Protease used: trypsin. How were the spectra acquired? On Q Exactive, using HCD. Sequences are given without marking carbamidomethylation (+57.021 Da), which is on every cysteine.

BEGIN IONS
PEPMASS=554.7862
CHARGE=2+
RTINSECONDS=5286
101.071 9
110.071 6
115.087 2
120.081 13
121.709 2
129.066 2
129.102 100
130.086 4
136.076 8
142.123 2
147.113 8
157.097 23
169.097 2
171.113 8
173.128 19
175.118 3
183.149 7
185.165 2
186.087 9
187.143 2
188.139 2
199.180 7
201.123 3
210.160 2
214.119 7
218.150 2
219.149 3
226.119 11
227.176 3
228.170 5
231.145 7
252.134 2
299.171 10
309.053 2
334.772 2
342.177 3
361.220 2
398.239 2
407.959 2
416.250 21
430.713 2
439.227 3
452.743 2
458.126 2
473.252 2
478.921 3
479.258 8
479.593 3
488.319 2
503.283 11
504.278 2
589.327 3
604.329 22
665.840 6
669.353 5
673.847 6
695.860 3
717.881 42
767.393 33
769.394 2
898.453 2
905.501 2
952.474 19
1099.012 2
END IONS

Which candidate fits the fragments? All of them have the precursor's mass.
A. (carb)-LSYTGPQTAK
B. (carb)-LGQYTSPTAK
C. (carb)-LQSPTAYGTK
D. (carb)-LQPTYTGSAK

B, peptide (carb)-LGQYTSPTAK.

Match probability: 90%
Peak labels: 129.102 = a1, 767.393 = y7, 157.097 = b1, 604.329 = y6, 416.250 = y4, 952.474 = y9, 503.283 = y5, 186.087 = int(GQ), 101.071 = imm. Q, 147.113 = y1, 136.076 = imm. Y, 214.119 = b2, 130.086 = y1-NH3, 439.227 = y8-H2O(2+), 201.123 = y2-NH3, 342.177 = b3, 218.150 = y2, 398.239 = y4-H2O